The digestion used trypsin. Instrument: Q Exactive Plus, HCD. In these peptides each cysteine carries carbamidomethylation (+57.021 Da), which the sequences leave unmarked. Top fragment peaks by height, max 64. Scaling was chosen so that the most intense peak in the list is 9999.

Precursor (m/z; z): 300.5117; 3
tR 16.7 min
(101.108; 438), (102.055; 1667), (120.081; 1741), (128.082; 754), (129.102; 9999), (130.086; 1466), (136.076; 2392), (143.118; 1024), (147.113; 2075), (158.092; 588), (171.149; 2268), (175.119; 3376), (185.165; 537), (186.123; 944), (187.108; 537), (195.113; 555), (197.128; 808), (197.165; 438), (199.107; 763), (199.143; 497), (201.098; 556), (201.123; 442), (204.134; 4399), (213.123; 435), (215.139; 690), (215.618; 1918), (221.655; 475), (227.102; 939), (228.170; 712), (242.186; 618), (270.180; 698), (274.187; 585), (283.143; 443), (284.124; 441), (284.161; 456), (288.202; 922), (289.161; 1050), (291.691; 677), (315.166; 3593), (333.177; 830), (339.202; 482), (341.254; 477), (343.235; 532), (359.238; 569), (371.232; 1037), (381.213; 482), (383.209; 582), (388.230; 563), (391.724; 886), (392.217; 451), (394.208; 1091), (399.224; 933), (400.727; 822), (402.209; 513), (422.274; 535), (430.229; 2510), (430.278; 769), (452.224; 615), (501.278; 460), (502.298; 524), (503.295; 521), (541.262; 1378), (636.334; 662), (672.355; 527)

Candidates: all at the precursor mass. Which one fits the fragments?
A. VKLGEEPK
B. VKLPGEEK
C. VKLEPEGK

Result: C, VKLEPEGK.

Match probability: 99%
Ion assignments: 101.108 (imm K); 102.055 (imm E); 129.102 (y1-H2O); 130.086 (y1-NH3); 147.113 (y1); 186.123 (y2-H2O); 187.108 (y2-NH3); 204.134 (y2); 215.618 (y4++); 228.170 (b2); 284.124 (internal-PEG); 315.166 (y3-H2O); 333.177 (y3); 341.254 (b3); 391.724 (y7-H2O++); 392.217 (y7-NH3++); 400.727 (y7++); 430.229 (y4); 541.262 (y5-H2O); 672.355 (y6)